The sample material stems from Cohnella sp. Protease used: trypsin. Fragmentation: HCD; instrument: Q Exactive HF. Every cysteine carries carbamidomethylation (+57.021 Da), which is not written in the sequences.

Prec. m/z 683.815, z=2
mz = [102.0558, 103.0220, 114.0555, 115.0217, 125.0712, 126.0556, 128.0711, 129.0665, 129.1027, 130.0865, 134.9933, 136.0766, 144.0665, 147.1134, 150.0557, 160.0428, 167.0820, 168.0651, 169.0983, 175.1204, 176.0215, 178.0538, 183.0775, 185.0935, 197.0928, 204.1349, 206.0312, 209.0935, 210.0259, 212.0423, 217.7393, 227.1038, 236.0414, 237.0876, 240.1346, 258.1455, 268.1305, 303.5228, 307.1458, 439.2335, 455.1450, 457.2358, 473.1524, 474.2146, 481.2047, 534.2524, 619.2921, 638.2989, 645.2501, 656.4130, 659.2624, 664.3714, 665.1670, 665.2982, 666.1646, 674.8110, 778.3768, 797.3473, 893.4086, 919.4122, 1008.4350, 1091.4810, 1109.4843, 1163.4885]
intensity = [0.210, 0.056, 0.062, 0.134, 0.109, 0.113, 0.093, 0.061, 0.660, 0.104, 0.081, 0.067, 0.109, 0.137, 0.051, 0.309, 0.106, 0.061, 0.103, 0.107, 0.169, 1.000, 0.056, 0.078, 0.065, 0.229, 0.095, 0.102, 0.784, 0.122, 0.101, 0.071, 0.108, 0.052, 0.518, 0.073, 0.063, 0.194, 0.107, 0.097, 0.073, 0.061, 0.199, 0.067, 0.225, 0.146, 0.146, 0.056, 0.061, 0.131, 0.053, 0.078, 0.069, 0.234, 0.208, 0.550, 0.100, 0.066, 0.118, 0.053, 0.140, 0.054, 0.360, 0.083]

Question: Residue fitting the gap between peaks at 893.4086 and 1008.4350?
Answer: That is a gap of 115.0264, so it matches aspartate (D) (residue mass 115.0269).

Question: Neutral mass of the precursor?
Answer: Multiplying (m/z − 1.00728) by 2 gives a neutral mass of 1365.615 Da.

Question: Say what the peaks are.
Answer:
- 147.1134: y1
- 204.1349: y2
- 534.2524: y5
- 665.2982: y6
- 778.3768: y7
- 893.4086: y8
- 1008.4350: y9
- 1109.4843: y10
- 619.2921: y11 2+
- 258.1455: b2
- 474.2146: b4
- 1163.4885: b10
- 129.1027: y1-H2O
- 130.0865: y1-NH3
- 1091.4810: y10-H2O
- 240.1346: b2-H2O
- 102.0558: a1
- 674.8110: precursor-H2O 2+

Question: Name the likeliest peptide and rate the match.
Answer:
#1 EKTDDLMNTDGK, firm, 99%